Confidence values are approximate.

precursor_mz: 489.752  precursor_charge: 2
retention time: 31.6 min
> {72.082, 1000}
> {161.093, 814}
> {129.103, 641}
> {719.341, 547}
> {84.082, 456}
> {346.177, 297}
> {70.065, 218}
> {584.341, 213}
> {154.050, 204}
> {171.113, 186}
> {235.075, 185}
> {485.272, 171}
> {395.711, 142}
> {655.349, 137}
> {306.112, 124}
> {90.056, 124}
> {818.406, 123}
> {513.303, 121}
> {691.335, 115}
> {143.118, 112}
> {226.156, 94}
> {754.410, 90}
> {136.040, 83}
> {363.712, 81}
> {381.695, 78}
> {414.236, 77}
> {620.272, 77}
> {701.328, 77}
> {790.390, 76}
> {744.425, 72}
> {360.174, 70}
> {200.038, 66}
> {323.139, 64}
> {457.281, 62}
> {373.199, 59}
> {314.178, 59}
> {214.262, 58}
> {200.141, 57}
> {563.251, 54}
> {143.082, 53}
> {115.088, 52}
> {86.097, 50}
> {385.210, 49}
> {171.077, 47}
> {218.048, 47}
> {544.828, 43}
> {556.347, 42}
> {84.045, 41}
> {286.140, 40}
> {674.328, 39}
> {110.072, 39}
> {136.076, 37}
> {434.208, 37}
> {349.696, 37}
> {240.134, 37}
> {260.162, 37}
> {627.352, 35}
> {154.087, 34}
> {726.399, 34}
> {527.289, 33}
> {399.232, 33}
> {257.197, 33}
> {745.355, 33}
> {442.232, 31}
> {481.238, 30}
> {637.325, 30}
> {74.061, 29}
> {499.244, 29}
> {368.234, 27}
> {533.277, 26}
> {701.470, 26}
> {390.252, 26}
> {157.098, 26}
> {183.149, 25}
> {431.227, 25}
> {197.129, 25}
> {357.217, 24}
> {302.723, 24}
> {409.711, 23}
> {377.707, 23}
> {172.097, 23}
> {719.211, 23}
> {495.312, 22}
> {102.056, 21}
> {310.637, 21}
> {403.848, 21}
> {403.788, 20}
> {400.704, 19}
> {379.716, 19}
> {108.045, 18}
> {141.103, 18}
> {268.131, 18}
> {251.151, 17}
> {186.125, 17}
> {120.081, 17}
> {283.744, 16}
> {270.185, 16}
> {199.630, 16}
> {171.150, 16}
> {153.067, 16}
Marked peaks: 72.082 -> immonium V; 84.045 -> immonium E-18; 84.082 -> immonium K-17; 90.056 -> y1; 102.056 -> immonium E; 143.082 -> y2-18; 161.093 -> y2; 171.077 -> b2-64; 235.075 -> b2; 260.162 -> y3; 268.131 -> internal EGV-18; 286.140 -> internal EGV; 306.112 -> b3; 310.637 -> b6^2; 360.174 -> b7^2; 363.712 -> y8-18^2; 385.210 -> internal EGVV; 400.704 -> b8-18^2; 409.711 -> b8^2; 414.236 -> internal KEGV; 434.208 -> b4; 481.238 -> prec-17^2; 527.289 -> y6-18; 563.251 -> b5; 620.272 -> b6; 701.328 -> b7-18; 719.341 -> b7; 744.425 -> y8; 754.410 -> b8-64; 818.406 -> b8
Suggested sequence: SM[+15.9949]AKEGVVAA 99%
PTMs: oxidation on M2 | Elemental formula: C40H71N11O15S | Theoretical neutral mass: 977.4852 Da | Explained intensity: 49% | Bonds covered: 8 of 9 | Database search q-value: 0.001 | Protein: Beta-synuclein (SNCB, Q16143) | Protein positions: 9-18 | Species: Homo sapiens | Measured neutral mass: 977.489 Da | Order not shown by the fragments: S1-M2

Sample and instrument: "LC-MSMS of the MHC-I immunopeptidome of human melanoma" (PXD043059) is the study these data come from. Organism of origin: Homo sapiens. Experimental condition: extract: MHC class I immunoprecipitated peptides. These peptides were analyzed without prior protease digestion. Spectra were acquired on orbitrap.